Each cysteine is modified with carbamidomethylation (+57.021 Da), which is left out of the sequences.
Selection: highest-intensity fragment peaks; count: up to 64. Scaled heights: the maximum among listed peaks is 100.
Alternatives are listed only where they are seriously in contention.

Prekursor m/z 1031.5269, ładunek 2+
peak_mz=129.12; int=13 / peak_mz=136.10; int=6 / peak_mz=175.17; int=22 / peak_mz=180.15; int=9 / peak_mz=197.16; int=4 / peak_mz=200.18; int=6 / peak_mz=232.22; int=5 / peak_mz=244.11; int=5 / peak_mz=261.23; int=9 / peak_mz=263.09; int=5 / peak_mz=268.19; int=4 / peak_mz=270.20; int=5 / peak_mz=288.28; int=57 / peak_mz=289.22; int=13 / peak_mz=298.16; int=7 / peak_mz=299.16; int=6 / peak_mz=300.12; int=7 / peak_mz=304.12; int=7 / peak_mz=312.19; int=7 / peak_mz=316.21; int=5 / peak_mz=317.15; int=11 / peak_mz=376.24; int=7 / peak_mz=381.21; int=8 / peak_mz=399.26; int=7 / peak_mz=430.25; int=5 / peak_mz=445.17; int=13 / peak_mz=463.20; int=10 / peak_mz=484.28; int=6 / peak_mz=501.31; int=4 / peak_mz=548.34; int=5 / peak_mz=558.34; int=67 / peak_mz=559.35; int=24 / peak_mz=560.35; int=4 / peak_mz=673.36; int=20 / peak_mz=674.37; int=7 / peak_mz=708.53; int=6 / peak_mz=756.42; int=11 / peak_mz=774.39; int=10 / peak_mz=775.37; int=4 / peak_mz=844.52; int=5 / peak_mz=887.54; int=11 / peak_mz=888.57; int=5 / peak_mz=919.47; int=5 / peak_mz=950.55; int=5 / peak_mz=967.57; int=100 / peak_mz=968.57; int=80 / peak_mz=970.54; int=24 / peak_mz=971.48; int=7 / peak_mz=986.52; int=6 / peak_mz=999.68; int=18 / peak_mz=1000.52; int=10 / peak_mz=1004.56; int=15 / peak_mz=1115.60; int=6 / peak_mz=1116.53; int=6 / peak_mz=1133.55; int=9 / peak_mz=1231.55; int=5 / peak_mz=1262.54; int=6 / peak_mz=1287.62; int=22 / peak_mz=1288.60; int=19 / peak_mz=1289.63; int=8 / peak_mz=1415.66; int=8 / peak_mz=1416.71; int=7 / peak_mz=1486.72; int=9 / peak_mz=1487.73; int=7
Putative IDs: {"LM[Oxidation]DSIAKGDEVLTN[Deamidated]GGLVGR": 0.98}
Modified residues: oxidation on M2 and deamidation on N14; Precursor error: -1.0 ppm; Share of listed intensity explained: 38%; Bond coverage: 14 of 19; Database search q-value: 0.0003; Organism: Escherichia coli; Neutral mass: 2061.039 Da
Marked peaks:
peak_mz=129.12; int=13; annotation=? / peak_mz=136.10; int=6; annotation=? / peak_mz=175.17; int=22; annotation=y1 / peak_mz=180.15; int=9; annotation=? / peak_mz=197.16; int=4; annotation=? / peak_mz=200.18; int=6; annotation=? / peak_mz=232.22; int=5; annotation=y2 / peak_mz=244.11; int=5; annotation=b2-NH3 / peak_mz=261.23; int=9; annotation=b2 / peak_mz=263.09; int=5; annotation=? / peak_mz=268.19; int=4; annotation=? / peak_mz=270.20; int=5; annotation=? / peak_mz=288.28; int=57; annotation=? / peak_mz=289.22; int=13; annotation=? / peak_mz=298.16; int=7; annotation=? / peak_mz=299.16; int=6; annotation=? / peak_mz=300.12; int=7; annotation=? / peak_mz=304.12; int=7; annotation=? / peak_mz=312.19; int=7; annotation=? / peak_mz=316.21; int=5; annotation=? / peak_mz=317.15; int=11; annotation=? / peak_mz=376.24; int=7; annotation=b3 / peak_mz=381.21; int=8; annotation=? / peak_mz=399.26; int=7; annotation=? / peak_mz=430.25; int=5; annotation=? / peak_mz=445.17; int=13; annotation=b4-H2O / peak_mz=463.20; int=10; annotation=b4 / peak_mz=484.28; int=6; annotation=y5-NH3 / peak_mz=501.31; int=4; annotation=y5 / peak_mz=548.34; int=5; annotation=a5 / peak_mz=558.34; int=67; annotation=y6 / peak_mz=559.35; int=24; annotation=y6 M+1 / peak_mz=560.35; int=4; annotation=? / peak_mz=673.36; int=20; annotation=y7 / peak_mz=674.37; int=7; annotation=y7 M+1 / peak_mz=708.53; int=6; annotation=y14 2+ / peak_mz=756.42; int=11; annotation=y8-H2O / peak_mz=774.39; int=10; annotation=y8 / peak_mz=775.37; int=4; annotation=b7 / peak_mz=844.52; int=5; annotation=? / peak_mz=887.54; int=11; annotation=y9 / peak_mz=888.57; int=5; annotation=y9 M+1 / peak_mz=919.47; int=5; annotation=a9 / peak_mz=950.55; int=5; annotation=? / peak_mz=967.57; int=100; annotation=? / peak_mz=968.57; int=80; annotation=? / peak_mz=970.54; int=24; annotation=? / peak_mz=971.48; int=7; annotation=? / peak_mz=986.52; int=6; annotation=y10 / peak_mz=999.68; int=18; annotation=? / peak_mz=1000.52; int=10; annotation=? / peak_mz=1004.56; int=15; annotation=? / peak_mz=1115.60; int=6; annotation=y11 / peak_mz=1116.53; int=6; annotation=? / peak_mz=1133.55; int=9; annotation=? / peak_mz=1231.55; int=5; annotation=? / peak_mz=1262.54; int=6; annotation=? / peak_mz=1287.62; int=22; annotation=y13 / peak_mz=1288.60; int=19; annotation=? / peak_mz=1289.63; int=8; annotation=? / peak_mz=1415.66; int=8; annotation=y14 / peak_mz=1416.71; int=7; annotation=y14 M+1 / peak_mz=1486.72; int=9; annotation=y15 or b14-H2O / peak_mz=1487.73; int=7; annotation=?

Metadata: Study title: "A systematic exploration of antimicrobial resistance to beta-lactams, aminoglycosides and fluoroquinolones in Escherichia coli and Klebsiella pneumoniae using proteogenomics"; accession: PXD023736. Sample species: Escherichia coli. Digestion was done with trypsin. Mass spectrometer Orbitrap Fusion Lumos, fragmentation HCD. MS2 resolution: low (0.5 m/z tolerance).